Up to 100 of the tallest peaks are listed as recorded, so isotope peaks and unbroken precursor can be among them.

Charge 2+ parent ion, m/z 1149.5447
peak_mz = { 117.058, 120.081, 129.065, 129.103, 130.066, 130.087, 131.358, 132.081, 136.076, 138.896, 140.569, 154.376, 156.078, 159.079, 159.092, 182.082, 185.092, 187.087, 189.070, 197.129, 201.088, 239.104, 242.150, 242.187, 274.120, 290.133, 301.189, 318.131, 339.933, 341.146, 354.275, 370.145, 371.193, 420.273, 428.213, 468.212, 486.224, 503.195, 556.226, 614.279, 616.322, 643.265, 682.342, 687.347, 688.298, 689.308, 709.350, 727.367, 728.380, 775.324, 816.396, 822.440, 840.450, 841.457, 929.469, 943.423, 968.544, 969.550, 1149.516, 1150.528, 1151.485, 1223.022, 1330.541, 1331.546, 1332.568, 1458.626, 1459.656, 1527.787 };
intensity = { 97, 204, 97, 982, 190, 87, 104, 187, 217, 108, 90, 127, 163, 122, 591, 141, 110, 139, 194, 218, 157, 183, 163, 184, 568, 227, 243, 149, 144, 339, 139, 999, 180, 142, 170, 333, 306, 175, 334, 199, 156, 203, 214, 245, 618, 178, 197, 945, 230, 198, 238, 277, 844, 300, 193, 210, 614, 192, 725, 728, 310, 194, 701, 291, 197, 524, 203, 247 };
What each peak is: y(1) (182.082) | y(2) (239.104) | y(3) (370.145) | y(4) (556.226) | y(5) (643.265) | y(11) (1330.541) | y(12) (1458.626) | b(3) (242.150) | b(4) (371.193) | b(5) (486.224) | b(7) (614.279) | b(8) (727.367) | b(9) (840.450) | b(10) (968.544) | b(14) 2+ (728.380) | b(5)-H2O (468.212) | b(8)-H2O (709.350) | b(9)-H2O (822.440) | GA internal (129.065) | MG internal (189.070) | AE internal (201.088) | LK internal (242.187) | SW internal (274.120) | WM-CO internal (290.133) | WM internal (318.131) | PDQ internal (341.146) | PDQFAE internal (688.298) | Imm-F (120.081) | Imm-Y (136.076) | Imm-W (159.092) | b(9) 13C (841.457) | b(10) 13C (969.550) | y(11) 13C (1331.546)
Peptide: LGAEDAGLLKPDQFAESWMGY
ID confidence: 99%
Elemental formula: C104H152N24O33S | Calculated monoisotopic mass: 2297.0674 Da | Precursor mass error: +3.2 ppm | Cleavages seen: 13 of 20 | Species: Homo sapiens | Measured neutral mass: 2297.075 Da

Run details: Origin (species): Homo sapiens. Method used for fragmentation: HCD.